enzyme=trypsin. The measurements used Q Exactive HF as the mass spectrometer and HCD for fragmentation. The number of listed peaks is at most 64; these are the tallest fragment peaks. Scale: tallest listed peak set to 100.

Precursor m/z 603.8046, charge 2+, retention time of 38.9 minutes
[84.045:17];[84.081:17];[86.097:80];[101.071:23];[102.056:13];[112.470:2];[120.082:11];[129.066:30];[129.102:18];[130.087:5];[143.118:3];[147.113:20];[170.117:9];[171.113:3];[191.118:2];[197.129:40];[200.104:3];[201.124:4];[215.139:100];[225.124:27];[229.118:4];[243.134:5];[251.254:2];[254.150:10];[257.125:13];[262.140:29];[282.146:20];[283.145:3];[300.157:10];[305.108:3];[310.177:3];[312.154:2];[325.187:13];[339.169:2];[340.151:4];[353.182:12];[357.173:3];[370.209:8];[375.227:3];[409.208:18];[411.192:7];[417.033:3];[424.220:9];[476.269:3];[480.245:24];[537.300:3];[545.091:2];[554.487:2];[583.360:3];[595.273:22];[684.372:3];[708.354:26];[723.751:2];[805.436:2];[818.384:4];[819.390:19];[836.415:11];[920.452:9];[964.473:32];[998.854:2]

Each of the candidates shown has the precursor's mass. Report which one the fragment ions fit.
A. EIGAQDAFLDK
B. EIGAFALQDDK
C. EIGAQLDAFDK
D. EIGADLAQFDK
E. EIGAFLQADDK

Answer: C

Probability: 99%
Peak identities: Imm-E-H2O (84.045) | Imm-K-NH3 (84.081) | Imm-L/I (86.097) | Imm-Q (101.071) | a1 (102.056) | Imm-F (120.082) | int GA (129.066) | y1-H2O (129.102) | y1-NH3 (130.087) | int IG-CO (143.118) | y1 (147.113) | int IG (171.113) | int AQ (200.104) | int LD-CO (201.124) | a2 (215.139) | b2-H2O (225.124) | int LD (229.118) | b2 (243.134) | int GAQ (257.125) | y2 (262.140) | b3-H2O (282.146) | b3 (300.157) | b4-H2O (353.182) | int IGAQ (370.209) | y3 (409.208) | y4 (480.245) | y5 (595.273) | y6 (708.354) | y7-NH3 (819.390) | y7 (836.415) | y9 (964.473)
Likely also present: VKQNLLEEGNFINYK, 3+, precursor 603.66. Ions: y2 (310.177) | y3 (424.220) | y4 (537.300) | b5 (583.360) | y5 (684.372)